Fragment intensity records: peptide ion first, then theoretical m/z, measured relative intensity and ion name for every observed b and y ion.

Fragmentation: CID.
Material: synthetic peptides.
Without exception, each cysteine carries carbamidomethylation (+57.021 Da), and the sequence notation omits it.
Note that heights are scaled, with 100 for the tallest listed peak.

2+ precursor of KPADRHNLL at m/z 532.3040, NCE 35
-----
226.155|6 [b2]
245.186|1 [y2]
297.192|1 [b3]
353.193|2 [b6(2+)]
359.229|2 [y3]
384.212|1 [y6(2+)]
410.215|17 [b7(2+)]
412.219|10 [b4]
419.730|3 [y7(2+)]
466.757|77 [b8(2+)]
468.257|100 [y8(2+)]
496.288|5 [y4]
568.320|3 [b5]
652.389|13 [y5]
705.379|6 [b6]
767.416|6 [y6]
819.422|2 [b7]
838.453|17 [y7]
932.506|1 [b8]
935.506|35 [y8]
-----

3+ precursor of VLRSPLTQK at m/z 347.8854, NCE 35
-----
138.089|1 [y2(2+)]
147.113|4 [y1]
185.134|19 [b3(2+)]
188.613|2 [y3(2+)]
213.160|11 [b2]
228.650|3 [b4(2+)]
245.155|1 [y4(2+)]
275.171|4 [y2]
277.176|37 [b5(2+)]
293.682|6 [y5(2+)]
333.719|39 [b6(2+)]
337.198|1 [y6(2+)]
369.261|1 [b3]
376.219|57 [y3]
384.242|3 [b7(2+)]
415.248|100 [y7(2+)]
448.272|3 [b8(2+)]
456.293|9 [b4]
471.790|93 [y8(2+)]
489.303|7 [y4]
553.346|15 [b5]
586.356|1 [y5]
666.430|1 [b6]
673.388|1 [y6]
767.477|1 [b7]
-----

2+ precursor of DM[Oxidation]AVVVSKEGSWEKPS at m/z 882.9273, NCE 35
-----
263.070|10 [b2]
331.198|15 [y3]
334.107|34 [b3]
433.175|30 [b4]
460.211|10 [y8(2+)]
460.240|10 [y4]
488.244|9 [b9(2+)]
524.259|2 [y9(2+)]
532.244|25 [b5]
560.271|6 [b11(2+)]
617.309|12 [y11(2+)]
631.312|25 [b6]
646.320|15 [y5]
653.311|9 [b12(2+)]
716.378|24 [y13(2+)]
718.344|20 [b7]
733.352|16 [y6]
781.880|23 [b14(2+)]
790.373|27 [y7]
825.414|72 [y15(2+)]
830.406|100 [b15(2+)]
846.439|66 [b8]
919.416|19 [y8]
975.482|15 [b9]
1032.503|24 [b10]
1047.510|15 [y9]
1119.535|8 [b11]
1134.543|58 [y10]
1233.611|51 [y11]
1305.614|11 [b12]
1332.679|48 [y12]
1431.748|6 [y13]
1434.657|28 [b13]
1502.785|1 [y14]
1562.752|14 [b14]
-----

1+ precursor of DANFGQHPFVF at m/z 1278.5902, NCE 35
-----
448.183|4 [b4]
505.204|2 [b5]
509.276|5 [y4]
633.263|5 [b6]
646.335|8 [y5]
770.322|100 [b7]
774.393|1 [y6]
831.415|6 [y7]
867.374|4 [b8]
978.483|4 [y8]
1014.443|16 [b9]
1092.526|3 [y9]
1113.511|43 [b10]
1163.563|5 [y10]
-----

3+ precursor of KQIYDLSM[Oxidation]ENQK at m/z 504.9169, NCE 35
-----
138.089|1 [y2(2+)]
147.113|2 [y1]
195.111|16 [y3(2+)]
257.161|2 [b2]
267.158|1 [b4(2+)]
275.171|4 [y2]
324.671|16 [b5(2+)]
333.150|40 [y5(2+)]
370.245|13 [b3]
376.666|100 [y6(2+)]
381.213|21 [b6(2+)]
389.214|20 [y3]
424.729|75 [b7(2+)]
433.208|27 [y7(2+)]
490.721|17 [y8(2+)]
498.247|19 [b8(2+)]
518.257|46 [y4]
533.308|7 [b4]
562.768|26 [b9(2+)]
572.253|17 [y9(2+)]
619.790|9 [b10(2+)]
628.795|4 [y10(2+)]
648.335|57 [b5]
665.292|55 [y5]
683.819|55 [b11(2+)]
692.824|3 [y11(2+)]
752.324|37 [y6]
761.419|60 [b6]
848.451|18 [b7]
865.408|2 [y7]
980.435|1 [y8]
995.487|1 [b8]
1124.529|1 [b9]
1143.499|1 [y9]
1238.572|1 [b10]
-----

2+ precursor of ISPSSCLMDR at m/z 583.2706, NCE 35
-----
175.119|1 [y1]
201.123|1 [b2]
290.146|1 [y2]
298.176|1 [b3]
385.208|1 [b4]
391.170|1 [y6(2+)]
421.186|1 [y3]
434.686|1 [y7(2+)]
472.240|1 [b5]
483.213|100 [y8(2+)]
526.729|5 [y9(2+)]
534.270|1 [y4]
632.271|1 [b6]
694.301|1 [y5]
745.355|1 [b7]
781.333|1 [y6]
868.365|1 [y7]
876.395|1 [b8]
965.418|8 [y8]
991.422|1 [b9]
1052.450|1 [y9]
-----

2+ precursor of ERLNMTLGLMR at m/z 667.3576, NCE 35
-----
286.151|3 [b2]
295.178|1 [y5(2+)]
306.159|2 [y2]
322.663|1 [b5(2+)]
373.187|1 [b6(2+)]
399.235|1 [b3]
411.222|1 [y7(2+)]
419.243|2 [y3]
429.729|1 [b7(2+)]
458.239|1 [b8(2+)]
468.244|1 [y8(2+)]
476.265|9 [y4]
513.278|2 [b4]
514.781|1 [b9(2+)]
524.786|1 [y9(2+)]
580.302|1 [b10(2+)]
589.349|8 [y5]
602.836|100 [y10(2+)]
644.318|8 [b5]
690.397|12 [y6]
745.366|2 [b6]
821.437|8 [y7]
858.450|6 [b7]
915.472|8 [b8]
935.480|11 [y8]
1028.556|11 [b9]
1048.564|18 [y9]
1159.596|13 [b10]
1204.665|4 [y10]
-----

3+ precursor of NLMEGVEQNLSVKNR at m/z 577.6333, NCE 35
-----
175.119|1 [y1]
209.132|1 [y3(2+)]
228.134|8 [b2]
258.666|1 [y4(2+)]
289.162|1 [y2]
302.182|1 [y5(2+)]
359.175|7 [b3]
415.746|1 [y7(2+)]
417.257|1 [y3]
479.775|1 [y8(2+)]
488.217|4 [b4]
516.325|1 [y4]
544.296|7 [y9(2+)]
545.239|1 [b5]
593.831|3 [y10(2+)]
603.357|1 [y5]
622.341|23 [y11(2+)]
644.307|1 [b6]
686.863|23 [y12(2+)]
752.383|100 [y13(2+)]
773.350|1 [b7]
778.891|1 [b14(2+)]
808.925|1 [y14(2+)]
830.484|1 [y7]
901.408|1 [b8]
958.543|1 [y8]
1015.451|1 [b9]
1087.585|1 [y9]
1128.535|1 [b10]
-----

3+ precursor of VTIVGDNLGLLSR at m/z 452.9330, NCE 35
-----
131.579|1 [y2(2+)]
175.119|3 [y1]
188.121|1 [y3(2+)]
201.123|10 [b2]
244.663|8 [y4(2+)]
262.151|5 [y2]
273.174|12 [y5(2+)]
314.207|2 [b3]
329.716|3 [y6(2+)]
375.235|100 [y3]
386.737|11 [y7(2+)]
413.276|11 [b4]
444.251|68 [y8(2+)]
470.297|2 [b5]
472.762|12 [y9(2+)]
488.319|20 [y4]
522.296|14 [y10(2+)]
545.341|59 [y5]
578.838|21 [y11(2+)]
585.324|5 [b6]
629.362|3 [y12(2+)]
658.425|1 [y6]
699.367|30 [b7]
772.468|1 [y7]
812.451|5 [b8]
869.473|19 [b9]
887.495|1 [y8]
944.516|1 [y9]
982.557|1 [b10]
1095.641|1 [b11]
-----

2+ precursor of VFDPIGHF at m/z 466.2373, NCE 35
-----
166.086|7 [y1]
237.129|3 [y4(2+)]
247.144|36 [b2]
285.655|1 [y5(2+)]
303.145|1 [y2]
343.169|4 [y6(2+)]
360.167|3 [y3]
362.171|39 [b3]
383.698|10 [b7(2+)]
416.703|2 [y7(2+)]
459.224|1 [b4]
473.251|1 [y4]
570.303|48 [y5]
572.308|2 [b5]
629.329|1 [b6]
685.330|100 [y6]
766.388|10 [b7]
832.399|7 [y7]
-----

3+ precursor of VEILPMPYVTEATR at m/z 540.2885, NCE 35
-----
175.119|3 [y1]
229.118|10 [b2]
238.627|1 [y4(2+)]
276.167|1 [y2]
289.151|2 [y5(2+)]
338.685|3 [y6(2+)]
342.202|5 [b3]
347.204|7 [y3]
420.217|2 [y7(2+)]
455.286|14 [b4]
468.743|16 [y8(2+)]
476.246|12 [y4]
534.263|100 [y9(2+)]
552.339|5 [b5]
577.294|18 [y5]
582.790|17 [y10(2+)]
676.362|7 [y6]
683.380|18 [b6]
695.874|14 [y12(2+)]
760.395|2 [y13(2+)]
780.432|1 [b7]
839.426|2 [y7]
936.479|4 [y8]
943.496|5 [b8]
1042.564|1 [b9]
1143.612|1 [b10]
1164.572|1 [y10]
-----

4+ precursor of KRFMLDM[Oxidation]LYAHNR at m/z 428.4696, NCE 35
-----
143.105|1 [b2(2+)]
144.762|1 [b3(3+)]
145.085|1 [y2(2+)]
166.424|2 [y4(3+)]
175.119|25 [y1]
213.614|54 [y3(2+)]
226.137|3 [b5(3+)]
249.133|41 [y4(2+)]
258.473|14 [y6(3+)]
282.160|14 [b4(2+)]
285.203|3 [b2]
289.162|48 [y2]
307.485|3 [y7(3+)]
313.491|8 [b7(3+)]
330.664|57 [y5(2+)]
351.186|7 [b8(3+)]
387.206|54 [y6(2+)]
405.540|31 [b9(3+)]
426.221|1 [y3]
432.272|2 [b3]
469.733|24 [b7(2+)]
474.906|13 [b11(3+)]
476.225|62 [y11(3+)]
497.258|100 [y4]
518.237|64 [y8(2+)]
526.275|67 [b8(2+)]
528.259|90 [y12(3+)]
563.312|10 [b4]
607.807|40 [b9(2+)]
640.300|8 [y10(2+)]
643.325|21 [b10(2+)]
660.321|49 [y5]
676.396|3 [b5]
713.834|3 [y11(2+)]
773.405|8 [y6]
791.423|4 [b6]
920.441|1 [y7]
938.459|1 [b7]
1035.468|5 [y8]
1051.543|1 [b8]
-----

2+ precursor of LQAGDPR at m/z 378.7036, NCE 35
-----
175.119|8 [y1]
242.150|20 [b2]
258.132|3 [y5(2+)]
272.172|100 [y2]
313.187|5 [b3]
322.162|45 [y6(2+)]
370.208|82 [b4]
387.199|3 [y3]
444.220|11 [y4]
485.235|85 [b5]
515.257|26 [y5]
582.288|2 [b6]
643.316|1 [y6]
-----